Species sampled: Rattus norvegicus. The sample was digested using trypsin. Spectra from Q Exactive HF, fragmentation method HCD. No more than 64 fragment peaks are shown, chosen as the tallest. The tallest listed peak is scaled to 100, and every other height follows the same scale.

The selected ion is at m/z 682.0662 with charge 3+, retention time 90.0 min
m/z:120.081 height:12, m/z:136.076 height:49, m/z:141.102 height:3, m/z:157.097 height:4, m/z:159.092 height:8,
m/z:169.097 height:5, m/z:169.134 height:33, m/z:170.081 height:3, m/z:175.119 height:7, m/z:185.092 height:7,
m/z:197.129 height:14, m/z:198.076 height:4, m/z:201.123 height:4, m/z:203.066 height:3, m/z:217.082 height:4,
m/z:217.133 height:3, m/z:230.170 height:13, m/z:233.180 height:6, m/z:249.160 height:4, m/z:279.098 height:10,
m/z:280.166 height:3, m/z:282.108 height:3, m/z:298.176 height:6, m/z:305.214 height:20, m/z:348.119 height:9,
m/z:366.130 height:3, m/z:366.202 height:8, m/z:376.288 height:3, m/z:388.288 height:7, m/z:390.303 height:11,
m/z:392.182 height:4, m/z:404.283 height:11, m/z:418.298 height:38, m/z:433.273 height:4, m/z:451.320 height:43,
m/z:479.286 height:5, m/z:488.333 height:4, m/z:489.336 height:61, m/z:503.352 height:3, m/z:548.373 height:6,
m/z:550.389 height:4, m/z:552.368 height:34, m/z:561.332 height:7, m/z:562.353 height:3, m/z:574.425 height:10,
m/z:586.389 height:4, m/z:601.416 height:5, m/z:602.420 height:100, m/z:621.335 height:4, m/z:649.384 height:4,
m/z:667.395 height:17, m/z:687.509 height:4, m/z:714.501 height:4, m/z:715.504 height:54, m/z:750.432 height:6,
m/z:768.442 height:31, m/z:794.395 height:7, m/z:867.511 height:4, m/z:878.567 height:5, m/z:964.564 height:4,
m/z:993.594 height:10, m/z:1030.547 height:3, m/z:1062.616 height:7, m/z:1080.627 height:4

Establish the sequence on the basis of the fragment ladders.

The precursor ion at m/z 682.0662 carries charge 3+, so its neutral mass is 2043.177 Da.

y ladder (C-terminus first), start = water + proton (19.018):
y1 451.320: +432.302 = K(+304.21)
y2 552.368: +101.048 = T
y3 667.395: +115.027 = D
y4 768.442: +101.047 = T
y5 867.511: +99.069 = V
y6 964.564: +97.053 = P
Final y -> MH+: 1079.62 = residues not identified by this step

From the N-terminus, the b series, with one proton (1.007) as its origin:
b1 418.298: +417.291 = L/I with the terminal +304.21
b2 489.336: +71.038 = A
b3 602.420: +113.084 = L/I
b4 715.504: +113.084 = L/I
b5 878.567: +163.063 = Y
b6 993.594: +115.027 = D
b7 1080.627: +87.033 = S

The peptide assignment is [TMTpro]-IAIIYDSPVTDTK[TMTpro], for which the calculated mass is 2043.175 Da. These steps cannot tell L from I.

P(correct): 99%
Fragment assignments: {"451.32": "y1", "552.37": "y2", "667.40": "y3", "768.44": "y4", "867.51": "y5", "964.56": "y6", "418.30": "b1", "489.34": "b2", "602.42": "b3", "715.50": "b4", "878.57": "b5", "993.59": "b6", "1080.63": "b7", "649.38": "y3-H2O", "750.43": "y4-H2O", "1062.62": "b7-H2O", "390.30": "a1", "574.43": "a3", "687.51": "a4", "157.10": "internal SP-CO", "169.13": "internal PV-CO", "185.09": "internal SP", "197.13": "internal PV", "201.12": "internal VT", "203.07": "internal DS", "217.08": "internal TD", "279.10": "internal YD", "280.17": "internal PVT-H2O", "298.18": "internal PVT", "348.12": "internal YDS-H2O", "366.13": "internal YDS", "392.18": "internal IYD", "136.08": "imm(Y)", "305.21": "intact tag"}